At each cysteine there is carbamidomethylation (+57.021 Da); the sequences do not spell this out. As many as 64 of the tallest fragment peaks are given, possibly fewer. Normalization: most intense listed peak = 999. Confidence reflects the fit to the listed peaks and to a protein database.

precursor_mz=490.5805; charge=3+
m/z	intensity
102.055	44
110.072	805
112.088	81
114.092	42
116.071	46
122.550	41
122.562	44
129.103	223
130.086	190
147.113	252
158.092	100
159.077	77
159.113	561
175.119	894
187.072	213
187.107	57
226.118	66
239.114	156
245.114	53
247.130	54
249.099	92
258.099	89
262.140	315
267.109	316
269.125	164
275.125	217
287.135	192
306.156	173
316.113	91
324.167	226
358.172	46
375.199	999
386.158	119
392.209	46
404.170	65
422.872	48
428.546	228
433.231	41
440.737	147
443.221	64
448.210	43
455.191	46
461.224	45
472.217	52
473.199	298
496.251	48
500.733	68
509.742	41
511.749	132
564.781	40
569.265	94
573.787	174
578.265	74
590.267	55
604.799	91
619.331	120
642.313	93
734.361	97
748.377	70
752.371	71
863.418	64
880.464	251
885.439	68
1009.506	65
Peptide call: SVHHEPHRLDDK, probability 0.99
Calculated monoisotopic mass: 1468.7171 Da
Error: +1.7 ppm
Share of listed intensity explained: 48%
Backbone bonds with an ion: 7 of 11
Species: Caenorhabditis elegans
Observed mass: 1468.720 Da
Order taken from the database: S1-V2, H7-D10
Labelled peaks:
| m/z | ion |
|---|---|
| 102.055 | imm(E) |
| 110.072 | imm(H) |
| 112.088 | imm(R-NH3) |
| 129.103 | y1-H2O |
| 130.086 | y1-NH3 |
| 147.113 | y1 |
| 159.113 | a2 |
| 187.107 | b2 |
| 245.114 | y2-NH3 |
| 262.140 | y2 |
| 306.156 | b3-H2O |
| 324.167 | b3 |
| 386.158 | HHE-H2O internal |
| 392.209 | y6²⁺ |
| 404.170 | HHE internal |
| 428.546 | y10³⁺ |
| 433.231 | a4 |
| 440.737 | y7²⁺ |
| 461.224 | b4 |
| 496.251 | y8-H2O²⁺ |
| 564.781 | y9-H2O²⁺ |
| 573.787 | y9²⁺ |
| 590.267 | b5 |
| 604.799 | b10²⁺ |
| 619.331 | PHRLD internal |
| 642.313 | y10²⁺ |
| 734.361 | PHRLDD internal |
| 880.464 | y7 |
| 1009.506 | y8 |

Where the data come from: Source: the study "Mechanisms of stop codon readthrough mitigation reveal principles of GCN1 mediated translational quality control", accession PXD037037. The study's record names Caenorhabditis elegans and Homo sapiens. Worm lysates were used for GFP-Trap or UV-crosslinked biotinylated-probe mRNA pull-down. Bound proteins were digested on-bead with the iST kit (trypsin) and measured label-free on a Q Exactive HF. Enzyme used for proteolysis: trypsin. MS2 spectra: HCD, acquired on Q Exactive HF.